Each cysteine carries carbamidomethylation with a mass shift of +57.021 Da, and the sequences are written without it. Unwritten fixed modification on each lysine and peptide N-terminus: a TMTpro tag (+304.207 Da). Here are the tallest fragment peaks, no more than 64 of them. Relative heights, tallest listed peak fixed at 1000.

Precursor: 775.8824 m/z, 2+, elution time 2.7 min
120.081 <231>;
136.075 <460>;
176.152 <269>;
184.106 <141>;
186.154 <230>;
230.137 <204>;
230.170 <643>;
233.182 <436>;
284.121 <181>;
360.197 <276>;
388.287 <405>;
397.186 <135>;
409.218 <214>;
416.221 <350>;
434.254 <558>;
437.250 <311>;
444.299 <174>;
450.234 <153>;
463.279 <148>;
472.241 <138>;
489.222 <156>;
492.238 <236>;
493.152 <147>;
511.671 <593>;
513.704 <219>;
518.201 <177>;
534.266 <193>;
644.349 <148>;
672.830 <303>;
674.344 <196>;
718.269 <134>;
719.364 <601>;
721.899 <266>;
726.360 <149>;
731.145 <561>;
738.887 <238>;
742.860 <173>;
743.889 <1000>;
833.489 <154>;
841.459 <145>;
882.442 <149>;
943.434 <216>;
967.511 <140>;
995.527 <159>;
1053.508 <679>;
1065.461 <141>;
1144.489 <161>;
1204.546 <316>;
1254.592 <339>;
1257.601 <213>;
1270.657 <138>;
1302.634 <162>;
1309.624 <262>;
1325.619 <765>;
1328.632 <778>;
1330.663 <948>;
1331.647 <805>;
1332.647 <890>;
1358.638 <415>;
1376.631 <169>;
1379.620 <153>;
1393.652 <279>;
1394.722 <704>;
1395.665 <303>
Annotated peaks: 136.075: immonium Y | 409.218: y(3) | 434.254: b(1) | 719.364: b(4) | 882.442: b(5) | 967.511: a(6) | 995.527: b(6) | 1053.508: y(9)-CH4SO | 1358.638: b(9)-H2O | 1376.631: b(9)
Suggested sequence: ENGNYIM(+15.99)YAR (probable)
PTMs: oxidation on M7
Theoretical neutral mass: 1549.7520 Da
Precursor mass error: -1.1 ppm
Explained intensity: 17%
Cleavages seen: 6 of 9
Protein: Disintegrin and metalloproteinase domain-containing protein 10 (ADAM10, O14672)
Position in protein: 411-420
Stretches of unproven order: N2-N4, Y8-A9

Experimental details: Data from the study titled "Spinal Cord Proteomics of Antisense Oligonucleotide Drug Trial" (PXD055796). The sample material stems from Homo sapiens. Conditions of this sample: run type: fraction series; material: spinal cord tissue; extract: high-pH reversed-phase peptide fraction; fraction: 57. Digest: trypsin. The spectra come from Orbitrap Astral, and fragmentation was by HCD.